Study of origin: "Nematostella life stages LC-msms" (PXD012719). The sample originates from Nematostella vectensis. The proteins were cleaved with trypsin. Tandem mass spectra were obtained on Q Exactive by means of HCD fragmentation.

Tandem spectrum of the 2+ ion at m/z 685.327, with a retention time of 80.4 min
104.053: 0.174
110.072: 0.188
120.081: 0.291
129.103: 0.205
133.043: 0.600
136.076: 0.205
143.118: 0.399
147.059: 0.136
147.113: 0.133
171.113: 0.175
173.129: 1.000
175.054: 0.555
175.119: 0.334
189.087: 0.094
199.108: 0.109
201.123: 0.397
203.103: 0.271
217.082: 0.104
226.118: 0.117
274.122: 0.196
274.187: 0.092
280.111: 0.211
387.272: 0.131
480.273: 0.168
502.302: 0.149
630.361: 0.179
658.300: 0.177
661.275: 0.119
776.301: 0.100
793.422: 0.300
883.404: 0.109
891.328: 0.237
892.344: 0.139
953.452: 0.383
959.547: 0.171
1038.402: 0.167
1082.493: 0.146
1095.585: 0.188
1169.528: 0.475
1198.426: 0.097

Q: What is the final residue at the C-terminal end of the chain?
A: Arginine [R].

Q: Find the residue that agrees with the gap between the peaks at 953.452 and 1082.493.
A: The match is glutamate (E): gap 129.041, residue mass 129.043.

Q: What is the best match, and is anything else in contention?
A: SLSEC[Carbamidomethyl]YQDLVR
Confidence in the match: very strong, 99%

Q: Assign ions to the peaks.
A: imm(C(cam)) at 133.043 | imm(Y) at 136.076 | a2 at 173.129 | y1 at 175.119 | int(SE-CO) at 189.087 | b2 at 201.123 | int(SE) at 217.082 | y2 at 274.187 | y3 at 387.272 | y4 at 502.302 | y5 at 630.361 | y6 at 793.422 | y7 at 953.452 | y8 at 1082.493 | y9 at 1169.528
Likely also present: GIC[Carbamidomethyl]FDDC[Carbamidomethyl]YYR, 2+, precursor 684.77. Ions: b2 at 171.113 | y4 at 661.275 | y5 at 776.301 | y6 at 891.328 | y7 at 1038.402 | y8 at 1198.426